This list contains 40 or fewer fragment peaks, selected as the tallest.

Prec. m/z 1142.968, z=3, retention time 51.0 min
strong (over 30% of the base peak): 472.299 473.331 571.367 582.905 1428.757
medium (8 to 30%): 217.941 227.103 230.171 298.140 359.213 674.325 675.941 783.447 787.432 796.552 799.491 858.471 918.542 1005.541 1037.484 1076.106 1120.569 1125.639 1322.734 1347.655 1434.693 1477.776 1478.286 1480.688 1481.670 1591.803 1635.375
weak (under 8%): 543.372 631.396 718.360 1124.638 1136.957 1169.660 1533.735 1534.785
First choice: [+229.1629]-EIVPDSGYSVSIDEINEADLVRPLLPK[+229.1629] (confidence 90%)
Matched intensity: 65%
Cleavages seen: 11 of 26
Matched peaks:
* 230.171 = whole tag
* 359.213 = b1
* 472.299 = b2
* 473.331 = y2
* 543.372 = a3
* 571.367 = b3
* 582.905 = y8++
* 675.941 = y10++
* 783.447 = b5
* 796.552 = y5
* 918.542 = y14++
* 1076.106 = y17++
* 1125.639 = y18++
* 1136.957 = prec-H2O+++
* 1322.734 = y22++
* 1428.757 = y24++
* 1477.776 = b25++
* 1478.286 = y25++
* 1591.803 = b13

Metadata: The material is from Rattus norvegicus. Sample conditions: material: adenohypophysis; multiplexed conditions: negative control and GnRH (gonadorelin) treated. Cleavage enzyme: trypsin. The fragmentation method was HCD, and the measurements were made on Q Exactive HF.